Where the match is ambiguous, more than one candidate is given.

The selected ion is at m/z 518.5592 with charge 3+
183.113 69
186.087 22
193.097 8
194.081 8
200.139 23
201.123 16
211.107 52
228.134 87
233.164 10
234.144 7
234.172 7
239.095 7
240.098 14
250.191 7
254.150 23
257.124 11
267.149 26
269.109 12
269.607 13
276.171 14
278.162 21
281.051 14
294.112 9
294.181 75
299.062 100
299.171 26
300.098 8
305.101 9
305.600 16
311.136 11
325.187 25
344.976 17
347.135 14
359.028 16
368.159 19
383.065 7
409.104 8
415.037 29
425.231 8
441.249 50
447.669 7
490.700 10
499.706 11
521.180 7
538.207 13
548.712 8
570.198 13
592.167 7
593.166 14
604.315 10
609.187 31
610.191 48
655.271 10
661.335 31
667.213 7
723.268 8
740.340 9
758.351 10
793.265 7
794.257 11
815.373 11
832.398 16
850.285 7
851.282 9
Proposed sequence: LNAAADLGNGYFFK with an iron(III) ion in place of three protons (+52.911 Da) (unlocalised)
Confidence: probable
From protein: Uncharacterized protein (CT1804, Q8KBI3) | Organism: Chlorobaculum tepidum
Peak annotations:
* 200.139 = a_2
* 211.107 = b_2-NH3
* 228.134 = b_2
* 257.124 = int NAA
* 276.171 = y_2-H2O
* 294.181 = y_2
* 299.171 = b_3
* 368.159 = int GYF
* 441.249 = b_5
* 604.315 = y_4
* 609.187 = b_6
* 661.335 = y_5
* 758.351 = y_6-NH3
* 815.373 = y_7-NH3
* 832.398 = y_7

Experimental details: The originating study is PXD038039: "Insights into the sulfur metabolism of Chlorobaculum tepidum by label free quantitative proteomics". Sample from Chlorobaculum tepidum TLS. Sample details: material: whole cell lysate; time: 40 hours post incubation. The peptides come from proteins digested with trypsin. Fragmentation used: HCD.